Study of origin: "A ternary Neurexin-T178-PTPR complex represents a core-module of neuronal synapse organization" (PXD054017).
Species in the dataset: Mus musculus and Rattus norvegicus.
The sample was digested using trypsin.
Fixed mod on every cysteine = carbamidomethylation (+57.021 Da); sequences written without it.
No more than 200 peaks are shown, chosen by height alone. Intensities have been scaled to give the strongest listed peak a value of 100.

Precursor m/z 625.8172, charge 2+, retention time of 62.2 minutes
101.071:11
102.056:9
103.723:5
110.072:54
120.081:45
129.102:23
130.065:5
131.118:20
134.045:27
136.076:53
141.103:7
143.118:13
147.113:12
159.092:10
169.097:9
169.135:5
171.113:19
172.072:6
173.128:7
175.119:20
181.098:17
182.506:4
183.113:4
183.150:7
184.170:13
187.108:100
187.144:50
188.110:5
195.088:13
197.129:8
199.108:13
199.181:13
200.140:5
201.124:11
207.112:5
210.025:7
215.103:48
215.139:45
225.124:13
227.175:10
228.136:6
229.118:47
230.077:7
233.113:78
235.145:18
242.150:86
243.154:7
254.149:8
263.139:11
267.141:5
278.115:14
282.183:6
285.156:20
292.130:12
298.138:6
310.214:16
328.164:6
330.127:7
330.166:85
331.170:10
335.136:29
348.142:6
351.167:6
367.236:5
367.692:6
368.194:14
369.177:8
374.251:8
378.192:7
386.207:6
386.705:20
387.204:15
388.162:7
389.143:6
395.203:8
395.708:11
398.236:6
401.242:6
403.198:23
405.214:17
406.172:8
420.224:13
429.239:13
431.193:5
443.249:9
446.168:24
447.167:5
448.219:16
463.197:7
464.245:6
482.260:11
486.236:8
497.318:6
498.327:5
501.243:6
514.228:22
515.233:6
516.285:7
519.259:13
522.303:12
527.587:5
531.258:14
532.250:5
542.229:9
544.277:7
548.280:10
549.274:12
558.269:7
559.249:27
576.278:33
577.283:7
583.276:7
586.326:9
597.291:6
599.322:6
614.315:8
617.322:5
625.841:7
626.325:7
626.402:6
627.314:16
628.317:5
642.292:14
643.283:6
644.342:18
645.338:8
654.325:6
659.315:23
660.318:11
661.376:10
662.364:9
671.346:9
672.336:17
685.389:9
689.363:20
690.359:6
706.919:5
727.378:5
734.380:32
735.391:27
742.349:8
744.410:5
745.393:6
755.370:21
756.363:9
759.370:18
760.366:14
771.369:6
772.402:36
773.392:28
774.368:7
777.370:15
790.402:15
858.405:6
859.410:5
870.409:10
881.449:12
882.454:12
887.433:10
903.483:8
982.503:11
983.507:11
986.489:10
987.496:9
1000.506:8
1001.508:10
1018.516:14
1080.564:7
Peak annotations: 134.045 -> y1, 233.113 -> y2, 348.142 -> y3, 242.150 -> b2, 405.214 -> b3, 519.259 -> b4, 576.278 -> b5, 689.363 -> b6, 790.402 -> b7, 903.483 -> b8, 1018.516 -> b9, 215.103 -> y2-H2O, 330.127 -> y3-H2O, 225.124 -> b2-NH3, 501.243 -> b4-H2O, 558.269 -> b5-H2O, 559.249 -> b5-NH3, 671.346 -> b6-H2O, 672.336 -> b6-NH3, 772.402 -> b7-H2O, 773.392 -> b7-NH3, 1000.506 -> b9-H2O, 1001.508 -> b9-NH3, 548.280 -> a5, 285.156 -> internal NGL, 330.166 -> internal TLD, 335.136 -> internal YNG, 406.172 -> internal QYN, 443.249 -> internal LTLD, 448.219 -> internal YNGL, 463.197 -> internal QYNG, 101.071 -> Q immonium, 136.076 -> Y immonium, 243.154 -> b2 isotope, 331.170 -> internal TLD isotope, 577.283 -> b5 isotope
Matches:
  IQYNGLTLDVD	very strong, 99%
Mods: none | Elemental formula: C55H87N13O20 | Error: +0.7 ppm | Explained intensity: 33% | Cleavages seen: 9 of 10 | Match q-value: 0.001 | Neutral mass: 1249.620 Da | Termini: one end was not made by the enzyme | Stretches of unproven order: I1-Q2